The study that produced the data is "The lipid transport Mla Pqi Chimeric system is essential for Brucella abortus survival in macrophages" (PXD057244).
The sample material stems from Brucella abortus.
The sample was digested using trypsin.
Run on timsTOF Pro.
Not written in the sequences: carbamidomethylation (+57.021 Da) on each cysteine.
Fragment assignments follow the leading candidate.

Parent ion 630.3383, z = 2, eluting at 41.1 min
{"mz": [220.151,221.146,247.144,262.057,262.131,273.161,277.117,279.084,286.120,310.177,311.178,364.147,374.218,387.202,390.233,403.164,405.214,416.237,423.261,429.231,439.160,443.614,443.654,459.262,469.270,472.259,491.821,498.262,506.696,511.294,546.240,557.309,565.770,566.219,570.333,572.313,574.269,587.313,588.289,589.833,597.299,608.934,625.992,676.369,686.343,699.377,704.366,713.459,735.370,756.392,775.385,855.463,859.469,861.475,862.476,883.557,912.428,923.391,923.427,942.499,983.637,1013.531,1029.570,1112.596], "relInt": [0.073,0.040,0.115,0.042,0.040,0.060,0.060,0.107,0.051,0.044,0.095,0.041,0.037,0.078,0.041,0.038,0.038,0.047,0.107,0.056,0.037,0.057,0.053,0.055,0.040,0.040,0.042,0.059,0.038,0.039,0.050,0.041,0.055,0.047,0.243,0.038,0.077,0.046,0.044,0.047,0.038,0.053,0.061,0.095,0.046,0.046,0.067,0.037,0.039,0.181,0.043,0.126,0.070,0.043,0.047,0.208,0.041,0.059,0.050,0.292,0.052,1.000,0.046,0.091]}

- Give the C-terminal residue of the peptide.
  Lysine, i.e. K.

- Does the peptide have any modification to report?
  No, there is none to report.

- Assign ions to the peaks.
  310.177 (y2), 423.261 (y3), 570.333 (y4), 699.377 (y5), 756.392 (y6), 855.463 (y7), 942.499 (y8), 1013.531 (y9), 1112.596 (y10), 247.144 (b2), 405.214 (b4), 498.262 (y9-H2O(2+)), 387.202 (b4-H2O), 277.117 (int(EF))

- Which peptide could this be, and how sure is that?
  FVASVGEFLYK
Match confidence: 99%

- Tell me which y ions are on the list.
  y2, y3, y4, y5, y6, y7, y8, y9 and y10.

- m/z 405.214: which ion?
  Identity of m/z 405.214: b4 - the first 4 residues (FVAS), charge 1+.

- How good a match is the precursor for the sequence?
  m/z (calc) = 630.3372; error = +1.8 ppm.

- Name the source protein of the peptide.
  YGGT family protein (BruAb1_1967, Q57AR3), residues 40 to 50.